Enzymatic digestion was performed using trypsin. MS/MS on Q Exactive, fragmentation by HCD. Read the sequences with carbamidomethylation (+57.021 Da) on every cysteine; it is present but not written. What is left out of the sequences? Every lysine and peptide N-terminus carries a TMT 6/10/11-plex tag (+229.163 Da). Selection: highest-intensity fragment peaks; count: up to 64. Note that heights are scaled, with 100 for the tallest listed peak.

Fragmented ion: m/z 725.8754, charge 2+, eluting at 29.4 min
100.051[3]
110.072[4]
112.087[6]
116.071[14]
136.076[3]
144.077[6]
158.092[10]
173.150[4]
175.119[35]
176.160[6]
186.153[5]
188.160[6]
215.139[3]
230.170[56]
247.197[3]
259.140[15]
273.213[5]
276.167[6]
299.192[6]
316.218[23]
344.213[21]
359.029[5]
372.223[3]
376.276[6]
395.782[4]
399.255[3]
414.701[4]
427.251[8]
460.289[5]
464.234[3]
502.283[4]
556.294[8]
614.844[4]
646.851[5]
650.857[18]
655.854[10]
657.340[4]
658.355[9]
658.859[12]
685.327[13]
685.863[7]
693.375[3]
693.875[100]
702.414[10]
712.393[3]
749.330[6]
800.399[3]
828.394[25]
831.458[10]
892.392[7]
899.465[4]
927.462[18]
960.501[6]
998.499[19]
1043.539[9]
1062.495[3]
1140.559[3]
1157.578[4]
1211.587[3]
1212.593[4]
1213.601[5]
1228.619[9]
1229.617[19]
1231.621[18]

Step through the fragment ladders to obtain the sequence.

The precursor is at m/z 725.8754, its charge is 2+, and its neutral mass is 1449.736 Da.

Stepping through the y ions from the C-terminus, beginning from water plus a proton (19.018):
y1 175.119: +156.101 = R
y2 276.167: +101.048 = T
y4 460.289: +184.122 = a gap that fits A + L/I (order open)
y6 702.414: +242.125 = a gap that fits E + L/I (order open)
y7 831.458: +129.044 = E
y8 960.501: +129.043 = E
The last y ion falls 490.24 short of MH+, which corresponds to a gap that fits C(+57.02) + T, or M(+15.99) + N, after taking off the terminal +229.16 (order open)

Beginning at a proton (1.007), read the b ions from the N-terminus:
b1 344.213: +343.206 = N with the terminal +229.16
b? 749.330: +405.117 = an unread stretch
b? 892.392: +143.062 = E(+14.02)
b? 1062.495: +170.103 = a gap that fits A + V, or G + L/I (order open)
Whole peptide (MH+, less water) minus the last b ion: 370.24 = an unread stretch

From b 344.213, y 960.501 and the neutral mass: 147.04 = M(+15.99)
From b 892.392, y 460.289 and the neutral mass: 99.07 = V
From b 1062.495, y 460.289 and the neutral mass: 71.03 = A
From b 1062.495, y 276.167 and the neutral mass: 113.09 = L/I

So the match is NM[+15.9949]EEE[+14.0157]VAITR, and its mass works out to 1449.734 Da. These steps cannot tell L from I.

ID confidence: 0.90
Explained peaks:
112.09 Imm-R-NH3
158.09 y1-NH3
175.12 y1
230.17 intact tag
259.14 y2-NH3
276.17 y2
316.22 a1
344.21 b1
372.22 y3-NH3
427.25 b2-CH4SO
460.29 y4
556.29 b3-CH4SO
693.88 prec-CH4SO++
702.41 y6
749.33 b4
828.39 b5-CH4SO
831.46 y7
892.39 b5
927.46 b6-CH4SO
960.50 y8
998.50 b7-CH4SO
1043.54 y9-CH4SO
1062.50 b7
1157.58 b8-H2O